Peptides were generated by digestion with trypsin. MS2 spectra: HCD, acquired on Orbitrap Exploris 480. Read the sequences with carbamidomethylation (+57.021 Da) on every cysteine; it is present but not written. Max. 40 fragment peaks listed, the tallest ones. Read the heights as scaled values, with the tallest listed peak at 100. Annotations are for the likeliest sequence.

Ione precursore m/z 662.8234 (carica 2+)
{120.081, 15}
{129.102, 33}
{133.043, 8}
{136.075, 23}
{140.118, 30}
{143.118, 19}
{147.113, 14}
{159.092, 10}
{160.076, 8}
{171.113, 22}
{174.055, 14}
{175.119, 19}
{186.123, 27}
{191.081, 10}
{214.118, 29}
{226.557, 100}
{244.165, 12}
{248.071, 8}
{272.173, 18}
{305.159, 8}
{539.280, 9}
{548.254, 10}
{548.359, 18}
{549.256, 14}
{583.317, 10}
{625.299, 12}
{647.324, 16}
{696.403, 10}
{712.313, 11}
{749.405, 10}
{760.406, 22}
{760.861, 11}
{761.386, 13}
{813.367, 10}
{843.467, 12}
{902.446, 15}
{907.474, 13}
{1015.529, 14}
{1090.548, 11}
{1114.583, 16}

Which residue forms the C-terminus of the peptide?
Arginine (R).

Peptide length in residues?
It has 11 residues.

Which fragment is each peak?
120.08 F immonium, 133.04 C(cam) immonium, 143.12 a2, 171.11 b2, 175.12 y1, 272.17 y2, 548.25 y4, 647.32 y5, 696.40 y6-CH4SO, 760.41 y6, 907.47 y7

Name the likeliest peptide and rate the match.
VASCFLVM(ox)EPR (confident, 99%)

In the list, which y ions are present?
y1, y2, y4, y5, y6 and y7.

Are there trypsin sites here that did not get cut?
Missed sites: 0.

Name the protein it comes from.
(thale cress) hypothetical protein (AT9943_LOCUS17619, A0A7G2F675), residues 98 to 108; the same sequence is also encoded elsewhere (other genes: 3).

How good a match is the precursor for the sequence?
+0.5 ppm, based on a calculated m/z of 662.8230.